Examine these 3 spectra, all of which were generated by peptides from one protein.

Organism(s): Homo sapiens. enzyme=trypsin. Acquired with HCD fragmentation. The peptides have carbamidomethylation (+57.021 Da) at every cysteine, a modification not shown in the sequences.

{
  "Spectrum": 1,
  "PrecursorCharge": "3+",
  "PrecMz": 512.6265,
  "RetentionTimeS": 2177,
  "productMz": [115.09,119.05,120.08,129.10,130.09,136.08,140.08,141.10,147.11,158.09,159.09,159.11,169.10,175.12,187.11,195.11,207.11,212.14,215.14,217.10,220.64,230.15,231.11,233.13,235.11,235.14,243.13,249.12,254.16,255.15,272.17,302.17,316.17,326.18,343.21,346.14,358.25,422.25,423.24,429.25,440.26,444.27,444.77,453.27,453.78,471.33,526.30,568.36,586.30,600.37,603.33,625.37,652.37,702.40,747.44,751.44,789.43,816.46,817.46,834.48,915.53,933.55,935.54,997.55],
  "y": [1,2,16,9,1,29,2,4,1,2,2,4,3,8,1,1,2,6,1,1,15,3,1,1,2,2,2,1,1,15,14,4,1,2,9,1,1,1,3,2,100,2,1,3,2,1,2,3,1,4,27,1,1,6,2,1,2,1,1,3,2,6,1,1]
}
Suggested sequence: KTKLEFSVYPAPR (99%)
Fragment annotation:
mz,ion
175.12,y1
272.17,y2
343.21,y3
440.26,y4
220.64,y4 2+
603.33,y5
302.17,y5 2+
702.40,y6
789.43,y7
230.15,b2
358.25,b3
471.33,b4
600.37,b5
747.44,b6
834.48,b7
933.55,b8
158.09,y1-NH3
254.16,y2-H2O
255.15,y2-NH3
326.18,y3-NH3
422.25,y4-H2O
423.24,y4-NH3
586.30,y5-NH3
212.14,b2-H2O
816.46,b7-H2O
915.53,b8-H2O
141.10,internal PA-CO
159.11,internal SV-CO
169.10,internal PA
187.11,internal SV
207.11,internal FS-CO
215.14,internal LE-CO
217.10,internal FS-H2O
235.11,internal FS
243.13,internal LE
120.08,imm(F)
136.08,imm(Y)
817.46,b7-H2O isotope

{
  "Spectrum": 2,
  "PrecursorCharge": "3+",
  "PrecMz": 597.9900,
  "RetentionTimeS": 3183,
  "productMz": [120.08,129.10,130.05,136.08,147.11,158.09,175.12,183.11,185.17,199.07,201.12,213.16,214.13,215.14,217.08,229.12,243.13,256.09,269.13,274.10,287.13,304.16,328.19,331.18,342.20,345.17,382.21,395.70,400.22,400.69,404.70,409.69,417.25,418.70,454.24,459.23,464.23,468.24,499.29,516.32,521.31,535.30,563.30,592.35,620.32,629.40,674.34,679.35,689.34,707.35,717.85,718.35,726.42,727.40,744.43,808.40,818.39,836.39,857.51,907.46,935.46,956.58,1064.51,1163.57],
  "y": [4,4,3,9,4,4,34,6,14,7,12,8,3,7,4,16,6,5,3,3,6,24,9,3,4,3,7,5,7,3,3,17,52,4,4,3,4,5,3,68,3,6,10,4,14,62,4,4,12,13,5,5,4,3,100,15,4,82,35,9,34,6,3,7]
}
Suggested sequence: GRYSVGSEVIDLVLER (90%)
Fragment annotation:
mz,ion
175.12,y1
304.16,y2
417.25,y3
516.32,y4
629.40,y5
744.43,y6
857.51,y7
956.58,y8
214.13,b2
464.23,b4
563.30,b5
620.32,b6
707.35,b7
836.39,b8
418.70,b8 2+
935.46,b9
468.24,b9 2+
1163.57,b11
158.09,y1-NH3
287.13,y2-NH3
400.22,y3-NH3
499.29,y4-NH3
726.42,y6-H2O
727.40,y6-NH3
689.34,b7-H2O
345.17,b7-H2O 2+
818.39,b8-H2O
409.69,b8-H2O 2+
459.23,b9-H2O 2+
535.30,a5
679.35,a7
808.40,a8
907.46,a9
185.17,internal VI-CO
199.07,internal SE-H2O
201.12,internal EV-CO
213.16,internal VI
215.14,internal LE-CO
217.08,internal SE
229.12,internal EV
243.13,internal LE
256.09,internal GSE-H2O
274.10,internal GSE
328.19,internal VID
342.20,internal EVI
136.08,imm(Y)

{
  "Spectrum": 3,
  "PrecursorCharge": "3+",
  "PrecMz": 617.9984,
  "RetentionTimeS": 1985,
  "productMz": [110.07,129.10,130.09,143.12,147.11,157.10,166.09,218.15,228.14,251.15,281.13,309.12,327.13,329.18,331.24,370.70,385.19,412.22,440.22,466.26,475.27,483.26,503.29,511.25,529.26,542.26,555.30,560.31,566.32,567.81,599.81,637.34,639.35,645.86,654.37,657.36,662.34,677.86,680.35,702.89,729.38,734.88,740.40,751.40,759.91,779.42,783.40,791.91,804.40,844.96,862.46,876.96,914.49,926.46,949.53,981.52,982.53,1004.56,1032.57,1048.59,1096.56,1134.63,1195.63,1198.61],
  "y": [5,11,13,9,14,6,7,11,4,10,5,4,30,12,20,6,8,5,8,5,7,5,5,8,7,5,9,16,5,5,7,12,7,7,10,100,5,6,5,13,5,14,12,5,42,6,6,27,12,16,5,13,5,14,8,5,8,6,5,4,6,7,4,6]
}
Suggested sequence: VGINNRPPTVM(+15.99)PGGDLAK (99%)
Fragment annotation:
mz,ion
147.11,y1
218.15,y2
331.24,y3
503.29,y5
560.31,y6
657.36,y7
329.18,y7 2+
804.40,y8
1198.61,y12
599.81,y12 2+
677.86,y13 2+
734.88,y14 2+
791.91,y15 2+
876.96,y17 2+
157.10,b2
654.37,b6
949.53,b9
475.27,b9 2+
1048.59,b10
1195.63,b11
130.09,y1-NH3
639.35,y7-H2O
740.40,y8-CH4SO
1134.63,y12-CH4SO
567.81,y12-CH4SO 2+
645.86,y13-CH4SO 2+
702.89,y14-CH4SO 2+
759.91,y15-CH4SO 2+
783.40,y15-NH3 2+
844.96,y17-CH4SO 2+
637.34,b6-NH3
466.26,b9-H2O 2+
129.10,a2
228.14,internal IN
327.13,internal PGGD
385.19,internal NNR
440.22,internal PGGDL
511.25,internal PGGDLA
542.26,internal PPTVM(+15.99)

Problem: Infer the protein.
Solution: Tubulin alpha chain-like 3 (TUBAL3, A6NHL2).

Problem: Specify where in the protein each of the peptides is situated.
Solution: GRYSVGSEVIDLVLER (113-128), KTKLEFSVYPAPR (171-183), VGINNRPPTVMPGGDLAK (360-377).

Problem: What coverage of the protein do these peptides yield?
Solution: Coverage: 47 of 446 residues, 11%.